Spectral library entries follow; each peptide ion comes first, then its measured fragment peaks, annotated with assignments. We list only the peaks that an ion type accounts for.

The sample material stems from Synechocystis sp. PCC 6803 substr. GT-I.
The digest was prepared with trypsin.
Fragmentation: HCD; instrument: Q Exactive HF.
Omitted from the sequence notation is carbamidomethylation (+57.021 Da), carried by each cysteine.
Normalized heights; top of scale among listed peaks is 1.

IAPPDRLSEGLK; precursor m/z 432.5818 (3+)
129.102,0.13 = y1-H2O
130.086,0.13 = y1-NH3
141.102,0.05 = internal-AP-CO
147.113,0.20 = y1
157.134,0.44 = a2
169.097,0.02 = internal-AP
185.129,0.23 = b2
260.197,0.02 = y2
310.139,0.01 = internal-PPD
317.218,0.07 = y3
371.208,0.50 = y10 3+
401.743,0.03 = y7 2+
459.256,0.01 = y8 2+
499.274,0.02 = y9-NH3 2+
507.783,0.63 = y9 2+
547.305,0.04 = y10-H2O 2+
547.799,0.07 = y10-NH3 2+
556.309,1.00 = y10 2+
591.828,0.22 = y11 2+
698.346,0.02 = internal-PDRLSE
802.477,0.02 = y7
917.502,0.02 = y8
1014.558,0.18 = y9
Estimated confidence: 99%

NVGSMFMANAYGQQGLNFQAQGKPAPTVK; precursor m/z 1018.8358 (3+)
214.119,0.74 = b2
246.181,0.07 = y2
271.140,0.17 = b3
276.101,0.08 = internal-GSM
279.115,0.08 = internal-MF
340.162,0.22 = b4-H2O
358.172,0.25 = b4
388.165,0.07 = internal-MANA
413.214,0.12 = internal-QGLN
444.281,0.53 = y4
471.202,0.15 = b5-H2O
472.181,0.07 = b5-NH3
489.212,0.07 = b5
612.371,1.00 = y6
619.254,0.14 = b6-NH3
636.282,0.12 = b6
740.465,0.07 = y7
750.295,0.11 = b7-NH3
778.433,0.15 = y15 2+
797.488,0.33 = y8
821.333,0.10 = b8-NH3
833.952,0.12 = y16-NH3 2+
842.461,0.11 = y16 2+
908.522,0.08 = y9-NH3
925.547,0.17 = y9
935.002,0.48 = y18 2+
996.583,0.35 = y10
1006.415,0.06 = b10-NH3
1008.021,0.06 = y19-NH3 2+
1016.535,0.43 = y19 2+
1023.432,0.08 = b10
1052.050,0.23 = y20 2+
1052.554,0.37 = y20 2+ iso1
1100.560,0.10 = y21-NH3 2+
1107.617,0.07 = y11-NH3
1109.075,0.43 = y21 2+
1124.644,0.17 = y11
1136.078,0.12 = y22-NH3 2+
1144.593,0.41 = y22 2+
1145.094,0.66 = y22 2+ iso1
1210.113,0.33 = y23 2+
1271.711,0.22 = y12
1275.134,0.09 = y24-NH3 2+
1283.649,0.29 = y24 2+
1349.164,0.07 = y25 2+
1349.672,0.18 = y25 2+ iso1
1385.754,0.40 = y13
1412.678,0.10 = y27-NH3 2+
1421.196,0.27 = y27 2+
1421.695,0.56 = y27 2+ iso1
1498.841,0.08 = y14
1555.860,0.38 = y15
1666.886,0.08 = y16-NH3
1683.917,0.15 = y16
1869.000,0.26 = y18
Estimated confidence: 99%